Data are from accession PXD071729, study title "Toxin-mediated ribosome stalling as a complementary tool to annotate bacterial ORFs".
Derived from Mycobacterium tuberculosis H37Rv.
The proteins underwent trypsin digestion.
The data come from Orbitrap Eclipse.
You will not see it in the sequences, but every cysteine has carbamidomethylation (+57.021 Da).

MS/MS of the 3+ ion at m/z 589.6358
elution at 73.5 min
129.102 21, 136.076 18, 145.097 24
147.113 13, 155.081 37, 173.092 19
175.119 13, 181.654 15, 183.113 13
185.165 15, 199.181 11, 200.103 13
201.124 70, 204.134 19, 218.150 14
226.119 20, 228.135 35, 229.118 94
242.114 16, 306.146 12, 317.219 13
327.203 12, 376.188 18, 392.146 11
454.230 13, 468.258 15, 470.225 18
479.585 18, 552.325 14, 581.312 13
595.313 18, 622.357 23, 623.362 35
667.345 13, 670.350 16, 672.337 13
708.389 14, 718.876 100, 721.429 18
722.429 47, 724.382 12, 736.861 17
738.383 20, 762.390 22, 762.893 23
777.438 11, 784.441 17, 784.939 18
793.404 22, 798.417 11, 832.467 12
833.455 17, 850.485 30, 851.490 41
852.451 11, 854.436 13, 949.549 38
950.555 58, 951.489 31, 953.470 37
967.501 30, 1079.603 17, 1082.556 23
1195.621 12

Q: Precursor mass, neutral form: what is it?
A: 1765.886 Da, which is the difference m/z − 1.00728 multiplied by 3.

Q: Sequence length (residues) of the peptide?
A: Peptide length = 17 residues.

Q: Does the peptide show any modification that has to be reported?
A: No reportable modification.

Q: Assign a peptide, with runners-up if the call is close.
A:
1. ATASPGSLDLEQHELAK (99%)

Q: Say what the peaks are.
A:
  147.113 y(1)
  218.150 y(2)
  854.436 y(7)
  1082.556 y(9)
  1195.621 y(10)
  670.350 y(12)++
  718.876 y(13)++
  762.390 y(14)++
  173.092 b(2)
  129.102 y(1)-H2O
  201.124 y(2)-NH3
  155.081 b(2)-H2O
  226.119 b(3)-H2O
  667.345 b(8)-H2O
  145.097 a(2)
  242.114 int. SPG
  470.225 int. PGSLD
  762.893 y(14)++ iso1

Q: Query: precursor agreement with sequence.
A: The expected m/z is 589.6355, making the error +0.5 ppm.

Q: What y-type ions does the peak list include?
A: y1, y2, y7, y9, y10, y12, y13 and y14.